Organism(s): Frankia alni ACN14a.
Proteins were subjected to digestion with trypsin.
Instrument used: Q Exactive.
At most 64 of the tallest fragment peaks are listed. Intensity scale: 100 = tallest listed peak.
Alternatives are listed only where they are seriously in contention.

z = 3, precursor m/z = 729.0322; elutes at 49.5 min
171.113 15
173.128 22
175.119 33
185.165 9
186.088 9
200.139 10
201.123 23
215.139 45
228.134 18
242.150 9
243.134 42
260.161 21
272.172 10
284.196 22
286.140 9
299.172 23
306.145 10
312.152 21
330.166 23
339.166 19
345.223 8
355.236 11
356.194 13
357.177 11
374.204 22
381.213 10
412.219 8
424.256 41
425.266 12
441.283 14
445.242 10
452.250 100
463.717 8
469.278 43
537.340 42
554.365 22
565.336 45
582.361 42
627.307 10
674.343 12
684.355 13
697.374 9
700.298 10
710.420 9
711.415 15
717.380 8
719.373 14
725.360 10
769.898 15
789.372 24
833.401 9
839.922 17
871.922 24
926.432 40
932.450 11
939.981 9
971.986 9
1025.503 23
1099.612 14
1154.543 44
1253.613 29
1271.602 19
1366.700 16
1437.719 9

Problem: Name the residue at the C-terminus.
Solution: R = arginine.

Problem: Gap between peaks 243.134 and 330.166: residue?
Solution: Taking the difference yields 87.032, in agreement with serine (S), residue mass 87.032.

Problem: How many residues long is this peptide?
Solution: Residue count: 20.

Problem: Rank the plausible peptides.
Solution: {"IESLGM(ox)TALVEVHDEAELGR": "high"}

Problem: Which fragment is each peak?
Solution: 175.119 y1 | 345.223 y3 | 674.343 y6 | 789.372 y7 | 926.432 y8 | 463.717 y8^2 | 1025.503 y9 | 1154.543 y10 | 1253.613 y11 | 627.307 y11^2 | 1366.700 y12 | 1437.719 y13 | 719.373 y13^2 | 769.898 y14^2 | 871.922 y16^2 | 971.986 y18^2 | 243.134 b2 | 330.166 b3 | 839.922 y16-CH4SO^2 | 939.981 y18-CH4SO^2 | 312.152 b3-H2O | 684.355 b7-CH4SO | 215.139 a2 | 284.196 internal-ALV

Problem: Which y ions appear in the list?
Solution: y1, y3, y6, y7, y8, y9, y10, y11, y12, y13, y14, y16 and y18.

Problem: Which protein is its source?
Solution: Indole-3-glycerol phosphate synthase (trpC, Q0RFX9), residues 155 to 174.